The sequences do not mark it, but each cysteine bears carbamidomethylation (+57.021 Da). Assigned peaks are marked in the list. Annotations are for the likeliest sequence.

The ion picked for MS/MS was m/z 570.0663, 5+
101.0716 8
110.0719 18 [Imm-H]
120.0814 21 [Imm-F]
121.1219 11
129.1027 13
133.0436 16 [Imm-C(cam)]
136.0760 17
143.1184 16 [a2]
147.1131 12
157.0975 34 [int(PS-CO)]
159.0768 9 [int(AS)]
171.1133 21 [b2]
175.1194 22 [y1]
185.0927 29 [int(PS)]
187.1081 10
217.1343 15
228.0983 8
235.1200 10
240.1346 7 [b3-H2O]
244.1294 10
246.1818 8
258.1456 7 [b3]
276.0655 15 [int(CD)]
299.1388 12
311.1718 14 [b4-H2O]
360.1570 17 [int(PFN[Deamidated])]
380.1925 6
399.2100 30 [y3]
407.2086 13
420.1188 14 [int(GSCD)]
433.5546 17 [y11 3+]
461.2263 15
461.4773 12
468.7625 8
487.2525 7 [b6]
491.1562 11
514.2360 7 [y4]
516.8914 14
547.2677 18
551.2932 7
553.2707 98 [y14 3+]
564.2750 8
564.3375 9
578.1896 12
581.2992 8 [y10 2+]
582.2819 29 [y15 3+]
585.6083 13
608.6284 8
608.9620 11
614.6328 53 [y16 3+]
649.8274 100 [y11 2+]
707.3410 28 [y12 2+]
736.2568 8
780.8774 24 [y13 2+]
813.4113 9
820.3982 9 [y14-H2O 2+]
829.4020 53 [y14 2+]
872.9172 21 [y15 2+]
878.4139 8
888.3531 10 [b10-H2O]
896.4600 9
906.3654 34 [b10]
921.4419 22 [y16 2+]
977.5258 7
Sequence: VASASAGSCDVPSPFN[Deamidated]HRPGSHLDSHR (firm, 99%)
Error: +0.0 ppm; Share of listed intensity explained: 71%; Backbone bonds with an ion: 14 of 26; Precursor neutral mass: 2845.295 Da; Order not fixed by the main ion series: V1-A2, A4-A6, G7-D10, R18-L23, S25-H26

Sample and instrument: Organism of origin: Homo sapiens. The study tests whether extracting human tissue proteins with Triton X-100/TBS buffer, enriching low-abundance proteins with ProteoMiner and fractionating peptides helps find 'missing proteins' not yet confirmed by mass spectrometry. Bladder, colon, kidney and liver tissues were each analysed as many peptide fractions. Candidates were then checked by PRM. Enzyme used for proteolysis: trypsin. Which fragmentation method? HCD.